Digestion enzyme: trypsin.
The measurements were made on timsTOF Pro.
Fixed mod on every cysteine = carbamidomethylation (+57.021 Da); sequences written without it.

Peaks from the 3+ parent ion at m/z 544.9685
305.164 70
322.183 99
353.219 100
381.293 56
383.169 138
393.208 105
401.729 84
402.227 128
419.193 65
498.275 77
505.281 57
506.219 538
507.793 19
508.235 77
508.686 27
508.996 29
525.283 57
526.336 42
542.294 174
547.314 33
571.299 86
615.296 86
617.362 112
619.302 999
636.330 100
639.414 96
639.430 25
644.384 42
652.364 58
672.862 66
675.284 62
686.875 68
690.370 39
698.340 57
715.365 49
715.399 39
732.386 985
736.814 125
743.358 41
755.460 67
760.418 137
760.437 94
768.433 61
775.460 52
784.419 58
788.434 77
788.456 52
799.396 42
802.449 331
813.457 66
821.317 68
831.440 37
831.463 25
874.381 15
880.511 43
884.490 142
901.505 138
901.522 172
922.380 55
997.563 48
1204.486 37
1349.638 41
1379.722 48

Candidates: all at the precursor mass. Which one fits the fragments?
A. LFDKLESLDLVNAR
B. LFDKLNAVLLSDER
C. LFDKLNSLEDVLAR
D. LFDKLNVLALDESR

B fits best. How many b and y ions match? 3 for A, 12 for B, 3 for C and 6 for D.

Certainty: confident
Annotation: y(3) (419.193) | y(4) (506.219) | y(5) (619.302) | y(6) (732.386) | y(7) (831.463) | y(12)++ (686.875) | y(13)++ (760.418) | b(5) (617.362) | b(7) (802.449) | b(7)++ (401.729) | b(8) (901.522) | b(9)++ (507.793) | y(6)-NH3 (715.365) | y(7)-H2O (813.457) | b(7)-NH3++ (393.208) | b(8)-NH3 (884.490) | b(9)-NH3 (997.563)